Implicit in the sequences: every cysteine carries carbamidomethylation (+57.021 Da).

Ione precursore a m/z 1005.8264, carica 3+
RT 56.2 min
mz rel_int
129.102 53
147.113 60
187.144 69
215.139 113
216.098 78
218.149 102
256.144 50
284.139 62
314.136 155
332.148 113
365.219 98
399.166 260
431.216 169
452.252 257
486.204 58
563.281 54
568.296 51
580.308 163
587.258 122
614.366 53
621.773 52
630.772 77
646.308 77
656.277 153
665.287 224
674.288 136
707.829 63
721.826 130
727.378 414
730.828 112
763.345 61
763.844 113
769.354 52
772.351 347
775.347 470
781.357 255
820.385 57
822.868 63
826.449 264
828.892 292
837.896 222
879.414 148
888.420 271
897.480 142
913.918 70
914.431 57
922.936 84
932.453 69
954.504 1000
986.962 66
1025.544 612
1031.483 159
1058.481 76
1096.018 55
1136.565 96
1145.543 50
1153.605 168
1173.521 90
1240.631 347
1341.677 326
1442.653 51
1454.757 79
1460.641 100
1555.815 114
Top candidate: GHHVSQEPWN(+0.98)SSITLTSQAGAVFQSFAK, 0.99
Elemental formula: C134H199N37O43
Calculated monoisotopic mass: 3014.4522 Da
Observed mass: 3014.457 Da
Labelled peaks:
  147.11 y1
  218.15 y2
  365.22 y3
  452.25 y4
  580.31 y5
  727.38 y6
  826.45 y7
  897.48 y8
  954.50 y9
  1025.54 y10
  1153.61 y11
  1240.63 y12
  1341.68 y13
  1454.76 y14
  1555.82 y15
  332.15 b3
  431.22 b4
  646.31 b6
  775.35 b7
  1058.48 b9
  1173.52 b10
  587.26 b10++
  630.77 b11++
  674.29 b12++
  1460.64 b13
  730.83 b13++
  781.36 b14++
  837.90 b15++
  888.42 b16++
  1031.48 b19++
  129.10 y1-H2O
  563.28 y5-NH3
  1136.57 y11-NH3
  568.30 y11-H2O++
  314.14 b3-H2O
  621.77 b11-H2O++
  665.29 b12-H2O++
  1442.65 b13-H2O
  721.83 b13-H2O++
  772.35 b14-H2O++
  828.89 b15-H2O++
  879.41 b16-H2O++
  922.94 b17-H2O++
  986.96 b18-H2O++
  187.14 internal IT-CO
  215.14 internal IT
  216.10 internal SQ
  256.14 internal PW-CO
  284.14 internal PW
  399.17 internal PWN(+0.98)

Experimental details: The analysed material came from Homo sapiens. Digestion of the proteins employed trypsin. The peptide ions were fragmented by HCD.